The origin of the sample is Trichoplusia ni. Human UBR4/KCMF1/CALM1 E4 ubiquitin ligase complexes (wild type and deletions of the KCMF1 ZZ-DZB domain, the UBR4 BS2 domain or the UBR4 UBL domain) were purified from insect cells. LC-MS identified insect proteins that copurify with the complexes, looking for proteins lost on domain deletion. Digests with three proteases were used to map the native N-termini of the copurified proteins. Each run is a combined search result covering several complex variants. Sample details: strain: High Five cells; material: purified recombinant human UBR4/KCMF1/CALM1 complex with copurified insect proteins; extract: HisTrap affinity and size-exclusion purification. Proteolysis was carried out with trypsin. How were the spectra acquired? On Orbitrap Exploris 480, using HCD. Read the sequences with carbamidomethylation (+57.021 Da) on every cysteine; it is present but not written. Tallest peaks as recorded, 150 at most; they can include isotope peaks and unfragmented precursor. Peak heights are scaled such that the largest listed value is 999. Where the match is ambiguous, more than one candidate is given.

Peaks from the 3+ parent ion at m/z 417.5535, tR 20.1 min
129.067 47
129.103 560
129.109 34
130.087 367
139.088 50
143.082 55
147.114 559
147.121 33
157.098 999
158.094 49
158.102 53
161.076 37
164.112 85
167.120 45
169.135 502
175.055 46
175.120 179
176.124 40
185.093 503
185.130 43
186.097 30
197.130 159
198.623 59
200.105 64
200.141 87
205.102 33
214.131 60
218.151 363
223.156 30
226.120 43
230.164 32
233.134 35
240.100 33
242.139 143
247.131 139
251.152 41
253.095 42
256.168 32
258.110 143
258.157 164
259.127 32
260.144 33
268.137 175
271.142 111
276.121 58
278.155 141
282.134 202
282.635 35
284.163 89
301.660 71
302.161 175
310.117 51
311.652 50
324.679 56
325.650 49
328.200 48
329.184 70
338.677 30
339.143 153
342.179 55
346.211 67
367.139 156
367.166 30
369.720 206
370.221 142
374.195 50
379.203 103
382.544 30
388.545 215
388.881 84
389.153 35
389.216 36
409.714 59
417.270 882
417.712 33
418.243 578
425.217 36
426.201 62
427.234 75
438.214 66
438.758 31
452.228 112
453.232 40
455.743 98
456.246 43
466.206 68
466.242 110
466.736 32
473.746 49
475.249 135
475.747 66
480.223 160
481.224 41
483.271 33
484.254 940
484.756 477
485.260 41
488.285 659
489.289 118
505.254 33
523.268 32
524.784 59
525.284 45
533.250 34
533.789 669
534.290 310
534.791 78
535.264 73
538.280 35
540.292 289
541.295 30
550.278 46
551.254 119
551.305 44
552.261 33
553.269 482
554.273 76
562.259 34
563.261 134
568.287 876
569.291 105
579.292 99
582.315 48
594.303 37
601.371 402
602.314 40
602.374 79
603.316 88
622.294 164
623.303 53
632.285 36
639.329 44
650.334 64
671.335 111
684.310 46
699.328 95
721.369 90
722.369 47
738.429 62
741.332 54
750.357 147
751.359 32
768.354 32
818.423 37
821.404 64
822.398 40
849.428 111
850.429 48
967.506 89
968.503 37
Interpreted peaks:
ion	m/z
y1	147.114
y2	218.151
y3	346.211
y5	488.285
y6	601.371
y7	738.429
y7++	369.720
y8++	427.234
y9++	455.743
y10	967.506
y10++	484.254
y11++	533.789
y12++	582.315
y12+++	388.545
b2	185.093
b3	284.163
b7++	325.650
y1-H2O	129.103
y1-NH3	130.087
y2-H2O	200.141
y3-H2O	328.200
y3-NH3	329.184
y10-H2O++	475.249
y11-H2O++	524.784
b7-H2O	632.285
a2	157.098
a3	256.168
internal AA	143.082
internal PV-CO	169.135
internal LA	185.130
internal PV	197.130
internal AQ	200.105
internal HL-CO	223.156
internal HL	251.152
internal DH	253.095
internal AAQ	271.142
internal GDH	310.117
internal AAQA	342.179
internal GGDH	367.139
internal PVGGD	426.201
internal PVGGDH	563.261
a2 isotope	158.102
b2 isotope	186.097
y7++ isotope	370.221
y12+++ isotope	388.881
y12+++ 2nd isotope	389.216
y9++ isotope	456.246
y10-H2O++ isotope	475.747
y10++ isotope	484.756
y10++ 2nd isotope	485.260
y5 isotope	489.289
y11-H2O++ isotope	525.284
y11++ isotope	534.290
y11++ 2nd isotope	534.791
y6 isotope	602.374
y10 isotope	968.503
Assignment: SPVGGDHLAAQAK (99%)
Modified residues: none
Formula: C53H87N17O18
Theoretical neutral mass: 1249.6415 Da
Precursor mass error: -2.3 ppm
Matched intensity: 54%
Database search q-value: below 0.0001
Protein: Actin-like protein 6A isoform X1 (LOC113499955, A0A7E5W841)